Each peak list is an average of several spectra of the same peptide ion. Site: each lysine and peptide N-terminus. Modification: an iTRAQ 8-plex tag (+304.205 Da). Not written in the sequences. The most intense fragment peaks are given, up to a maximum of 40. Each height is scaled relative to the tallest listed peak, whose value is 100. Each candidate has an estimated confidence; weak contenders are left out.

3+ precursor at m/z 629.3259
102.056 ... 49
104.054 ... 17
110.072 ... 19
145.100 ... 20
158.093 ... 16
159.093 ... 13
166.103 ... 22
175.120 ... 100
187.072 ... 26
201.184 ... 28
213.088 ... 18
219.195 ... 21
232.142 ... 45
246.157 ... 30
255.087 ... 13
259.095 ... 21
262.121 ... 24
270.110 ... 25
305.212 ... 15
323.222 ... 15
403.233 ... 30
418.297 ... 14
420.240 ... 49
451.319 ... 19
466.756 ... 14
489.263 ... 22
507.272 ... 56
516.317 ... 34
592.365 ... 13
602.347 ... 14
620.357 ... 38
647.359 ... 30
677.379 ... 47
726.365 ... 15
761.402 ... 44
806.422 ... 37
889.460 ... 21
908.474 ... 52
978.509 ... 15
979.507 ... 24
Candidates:
1. DSLGETAFNMLLDR [0.99]
Modifications: only the fixed ones; Intensity explained: 69%; Backbone bonds with an ion: 12 of 13; Taxon: Escherichia coli
Peak labels: y1 (175.120), b2 (507.272), y7 (908.474), immonium E (102.056), b1 (420.240), b4 (677.379), y6 (761.402), b3 (620.357), b5 (806.422), y4 (516.317), y3 (403.233), y5 (647.359), GE internal (187.072), FN internal (262.121), y8 (979.507), b2-H2O (489.263), b6-H2O (889.460), immonium M (104.054), y1-NH3 (158.093), b7 (978.509), intact tag (305.212), b3-H2O (602.347), a3 (592.365)

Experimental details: Source species: Escherichia coli. Precursor fragmentation: HCD.